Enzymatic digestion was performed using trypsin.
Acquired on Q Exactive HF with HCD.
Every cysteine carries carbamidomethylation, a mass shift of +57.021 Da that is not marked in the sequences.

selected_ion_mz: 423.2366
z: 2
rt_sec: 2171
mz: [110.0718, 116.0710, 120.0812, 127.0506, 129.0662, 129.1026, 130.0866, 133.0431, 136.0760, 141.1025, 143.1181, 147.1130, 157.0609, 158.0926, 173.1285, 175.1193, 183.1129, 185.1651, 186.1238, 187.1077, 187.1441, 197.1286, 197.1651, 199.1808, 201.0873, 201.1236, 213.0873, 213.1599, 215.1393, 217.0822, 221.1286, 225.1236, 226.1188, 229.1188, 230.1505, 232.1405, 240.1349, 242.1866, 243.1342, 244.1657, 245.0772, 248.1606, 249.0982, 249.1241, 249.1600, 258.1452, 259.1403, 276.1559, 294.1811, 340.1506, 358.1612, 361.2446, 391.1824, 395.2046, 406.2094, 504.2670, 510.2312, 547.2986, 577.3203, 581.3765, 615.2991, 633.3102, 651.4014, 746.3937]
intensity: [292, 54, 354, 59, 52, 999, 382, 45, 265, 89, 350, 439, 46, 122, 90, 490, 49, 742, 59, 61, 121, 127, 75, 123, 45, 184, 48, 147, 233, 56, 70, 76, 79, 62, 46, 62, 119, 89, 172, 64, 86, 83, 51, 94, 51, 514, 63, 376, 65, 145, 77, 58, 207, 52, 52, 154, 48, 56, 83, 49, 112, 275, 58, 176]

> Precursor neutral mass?
The expression (m/z − 1.00728) × 2 evaluates to 844.459 Da.

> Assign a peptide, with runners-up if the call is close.
VLELDEK
Posterior probability: 99%

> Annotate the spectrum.
129.1026 y1-H2O | 185.1651 a2 | 258.1452 y2-H2O | 147.1130 y1 | 130.0866 y1-NH3 | 276.1559 y2 | 633.3102 y5 | 391.1824 y3 | 746.3937 y6 | 504.2670 y4 | 213.1599 b2 | 340.1506 internal ELD-H2O | 615.2991 y5-H2O | 358.1612 internal ELD

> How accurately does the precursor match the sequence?
The expected m/z is 423.2344, making the error +5.3 ppm.

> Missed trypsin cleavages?
Count: 0.

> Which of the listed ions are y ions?
y1, y2, y3, y4, y5 and y6.